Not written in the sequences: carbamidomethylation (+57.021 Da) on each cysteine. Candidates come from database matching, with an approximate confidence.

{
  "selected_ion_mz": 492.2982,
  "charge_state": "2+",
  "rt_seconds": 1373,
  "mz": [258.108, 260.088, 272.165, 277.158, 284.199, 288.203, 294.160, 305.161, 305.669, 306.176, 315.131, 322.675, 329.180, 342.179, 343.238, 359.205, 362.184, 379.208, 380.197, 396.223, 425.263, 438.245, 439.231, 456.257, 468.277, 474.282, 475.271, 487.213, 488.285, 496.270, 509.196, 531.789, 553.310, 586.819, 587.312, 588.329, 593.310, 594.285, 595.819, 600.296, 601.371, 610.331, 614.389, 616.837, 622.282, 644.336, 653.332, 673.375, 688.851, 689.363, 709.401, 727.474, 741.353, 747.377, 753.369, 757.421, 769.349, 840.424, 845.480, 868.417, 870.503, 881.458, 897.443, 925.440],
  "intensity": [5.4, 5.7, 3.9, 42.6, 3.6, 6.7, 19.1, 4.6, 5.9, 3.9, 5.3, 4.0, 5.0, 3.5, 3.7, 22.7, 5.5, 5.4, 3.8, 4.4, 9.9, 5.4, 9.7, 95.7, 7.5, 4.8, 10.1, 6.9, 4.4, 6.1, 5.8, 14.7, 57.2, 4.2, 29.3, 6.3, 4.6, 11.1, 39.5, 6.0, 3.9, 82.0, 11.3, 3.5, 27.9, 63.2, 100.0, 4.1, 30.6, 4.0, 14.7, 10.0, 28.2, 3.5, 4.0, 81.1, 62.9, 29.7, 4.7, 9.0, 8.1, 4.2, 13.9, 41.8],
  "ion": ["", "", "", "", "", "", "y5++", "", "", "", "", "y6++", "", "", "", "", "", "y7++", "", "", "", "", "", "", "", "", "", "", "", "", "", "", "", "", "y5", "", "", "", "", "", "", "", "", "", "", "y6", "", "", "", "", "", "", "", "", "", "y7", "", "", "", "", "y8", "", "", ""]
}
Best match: LLLGPSVER (0.95)
Modifications: none
Precursor error: +0.7 ppm
Backbone bonds with an ion: 4 of 8
From protein: AMP-binding protein (MXAN_6636, Q1CXX0)
Location: 138-146
Organism: Myxococcus xanthus

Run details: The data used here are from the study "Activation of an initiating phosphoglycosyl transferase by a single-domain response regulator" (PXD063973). Derived from Myxococcus xanthus DK 1622. Recorded for this sample: strain: DK1622 background; material: cells. Digestion enzyme: trypsin. Which instrument and fragmentation? Orbitrap Exploris 480 and HCD.